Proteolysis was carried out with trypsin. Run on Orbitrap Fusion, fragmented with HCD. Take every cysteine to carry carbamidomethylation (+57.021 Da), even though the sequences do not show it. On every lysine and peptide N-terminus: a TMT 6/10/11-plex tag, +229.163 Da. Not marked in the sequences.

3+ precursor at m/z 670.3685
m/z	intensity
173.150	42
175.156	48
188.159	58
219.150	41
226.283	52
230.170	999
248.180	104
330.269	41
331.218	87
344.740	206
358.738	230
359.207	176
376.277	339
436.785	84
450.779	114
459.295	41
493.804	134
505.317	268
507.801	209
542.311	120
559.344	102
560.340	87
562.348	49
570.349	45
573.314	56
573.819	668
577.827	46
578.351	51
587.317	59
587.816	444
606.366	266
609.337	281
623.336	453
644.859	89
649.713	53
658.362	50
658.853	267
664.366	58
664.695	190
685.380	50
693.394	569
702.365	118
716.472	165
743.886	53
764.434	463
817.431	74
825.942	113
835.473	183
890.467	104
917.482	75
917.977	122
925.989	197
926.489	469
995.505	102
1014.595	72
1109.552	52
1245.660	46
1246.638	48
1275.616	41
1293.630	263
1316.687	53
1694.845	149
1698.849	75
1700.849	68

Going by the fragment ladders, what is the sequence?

Precursor: m/z 670.3685; charge: 3+; neutral mass: 2008.084 Da.

Take water plus a proton (19.018) as the start and read the y series from the C-terminus:
y1 376.277: +357.259 = K(+229.16)
y2 505.317: +129.040 = E
y3 606.366: +101.049 = T
y4 693.394: +87.028 = S
y5 764.434: +71.040 = A
y6 835.473: +71.039 = A
y7 995.505: +160.032 = C(+57.02)
y8 1109.552: +114.047 = N
y10 1293.630: +184.078 = possibly P + S (order not shown)
What is left from the last y ion to MH+: 715.46 = possibly E + K(+229.16), after taking off the terminal +229.16 (order not shown)

Reading the b ions from the N-terminus, with a proton (1.007) as the start:
b1 359.207: +358.200 = E with the terminal +229.16
b2 716.472: +357.265 = K(+229.16)
b? 1014.595: +298.123 = a gap (residues unknown)
b? 1245.660: +231.065 = possibly A + C(+57.02) (order not shown)
b? 1316.687: +71.027 = A

Sequence with mass gaps: EK[184.078]NCAASTEK.

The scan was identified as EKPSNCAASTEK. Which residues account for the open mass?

184.078 Da is PS, whose residues add up to 184.085.
The peptide's calculated mass is 2008.087 Da.

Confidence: 0.99
Peak identities: 230.170: cleaved tag | 331.218: a(1) | 358.738: b(2)^2 | 359.207: b(1) | 376.277: y(1) | 450.779: b(4)^2 | 505.317: y(2) | 507.801: b(5)^2 | 587.816: b(6)^2 | 606.366: y(3) | 623.336: b(7)^2 | 658.853: b(8)^2 | 664.366: prec-H2O^3 | 664.695: prec-NH3^3 | 693.394: y(4) | 702.365: b(9)^2 | 716.472: b(2) | 743.886: b(10)-H2O^2 | 764.434: y(5) | 825.942: y(11)^2 | 835.473: y(6) | 995.505: y(7) | 1014.595: b(5) | 1109.552: y(8) | 1245.660: b(7) | 1275.616: y(10)-H2O | 1293.630: y(10) | 1316.687: b(8)